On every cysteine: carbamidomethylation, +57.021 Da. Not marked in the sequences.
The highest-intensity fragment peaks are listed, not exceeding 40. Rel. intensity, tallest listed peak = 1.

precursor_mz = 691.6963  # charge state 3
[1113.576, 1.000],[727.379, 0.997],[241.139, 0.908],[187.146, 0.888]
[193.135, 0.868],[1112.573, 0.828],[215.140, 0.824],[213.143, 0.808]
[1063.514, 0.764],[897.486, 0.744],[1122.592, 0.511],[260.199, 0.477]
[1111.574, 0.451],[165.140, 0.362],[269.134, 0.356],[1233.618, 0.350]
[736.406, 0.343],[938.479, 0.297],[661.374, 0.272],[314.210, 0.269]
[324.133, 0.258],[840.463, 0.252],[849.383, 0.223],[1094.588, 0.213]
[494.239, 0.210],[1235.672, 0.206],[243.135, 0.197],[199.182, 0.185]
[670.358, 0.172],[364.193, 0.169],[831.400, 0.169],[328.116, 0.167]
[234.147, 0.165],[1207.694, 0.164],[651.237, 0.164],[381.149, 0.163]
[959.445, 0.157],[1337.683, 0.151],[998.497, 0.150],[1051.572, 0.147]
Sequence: TLVVHADPDDLGLGGHELSK [90%]
Modifications: none
Chemical formula: C90H145N25O31
Precursor error: +6.4 ppm
Explained intensity: 41%
Bond coverage: 9 of 19
Measured neutral mass: 2072.067 Da
Residues the ladder does not order: T1-L2, V4-D7, P8-D10, G15-L18, S19-K20
Fragment ions: a2 = 187.146; b2 = 215.140; y2 = 234.147; b3 = 314.210; internal HAD = 324.133; internal DPD = 328.116; y7^2 = 364.193; y6 = 670.358; y7 = 727.379; b7 = 736.406; y8 = 840.463; y9 = 897.486; b10 = 1063.514; b12 = 1233.618; y13 = 1337.683

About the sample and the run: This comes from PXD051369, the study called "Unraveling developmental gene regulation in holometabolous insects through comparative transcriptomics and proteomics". Source organism: Bombyx mori. Sample conditions: material: whole animal; time: egg, freshly laid (white); stage: egg. Digestion was done with trypsin. Instrument = Orbitrap Exploris 480; fragmentation = HCD.